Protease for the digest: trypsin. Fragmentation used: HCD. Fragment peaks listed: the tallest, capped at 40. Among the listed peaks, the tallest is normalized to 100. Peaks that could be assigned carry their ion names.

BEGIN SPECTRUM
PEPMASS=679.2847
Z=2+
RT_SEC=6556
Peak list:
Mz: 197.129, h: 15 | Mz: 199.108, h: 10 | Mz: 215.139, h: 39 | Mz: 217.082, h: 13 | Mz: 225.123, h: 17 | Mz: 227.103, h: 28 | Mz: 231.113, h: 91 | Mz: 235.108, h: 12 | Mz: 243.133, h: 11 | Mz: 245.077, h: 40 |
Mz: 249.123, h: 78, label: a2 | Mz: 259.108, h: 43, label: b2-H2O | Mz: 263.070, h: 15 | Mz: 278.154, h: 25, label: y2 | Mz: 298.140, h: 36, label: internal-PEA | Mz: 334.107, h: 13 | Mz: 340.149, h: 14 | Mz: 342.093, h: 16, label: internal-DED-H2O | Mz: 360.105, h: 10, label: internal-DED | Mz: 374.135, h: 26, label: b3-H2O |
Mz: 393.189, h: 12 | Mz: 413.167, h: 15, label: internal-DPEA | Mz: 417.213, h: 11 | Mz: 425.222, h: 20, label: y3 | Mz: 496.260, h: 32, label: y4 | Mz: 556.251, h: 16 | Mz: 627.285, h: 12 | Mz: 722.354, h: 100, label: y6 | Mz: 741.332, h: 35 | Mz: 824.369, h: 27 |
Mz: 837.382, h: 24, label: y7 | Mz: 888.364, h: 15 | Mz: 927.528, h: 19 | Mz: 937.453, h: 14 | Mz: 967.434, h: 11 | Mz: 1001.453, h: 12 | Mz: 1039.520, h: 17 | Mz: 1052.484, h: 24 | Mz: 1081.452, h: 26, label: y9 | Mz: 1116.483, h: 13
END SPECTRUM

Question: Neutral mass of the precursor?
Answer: Evaluating 2 × (m/z − 1.00728) gives 1356.555 Da.

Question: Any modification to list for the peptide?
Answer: No, none to report.

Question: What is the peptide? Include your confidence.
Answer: EFDEDPEAFMK (99%)

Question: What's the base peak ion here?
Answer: m/z 722.354 corresponds to y6, i.e. the last 6 residues (PEAFMK), charge 1+.

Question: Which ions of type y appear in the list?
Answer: y2, y3, y4, y6, y7 and y9.

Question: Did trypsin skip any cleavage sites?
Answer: No missed sites.

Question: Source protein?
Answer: Magnesium-chelatase 38 kDa subunit (bchI, Q93SW1), residues 269 to 279.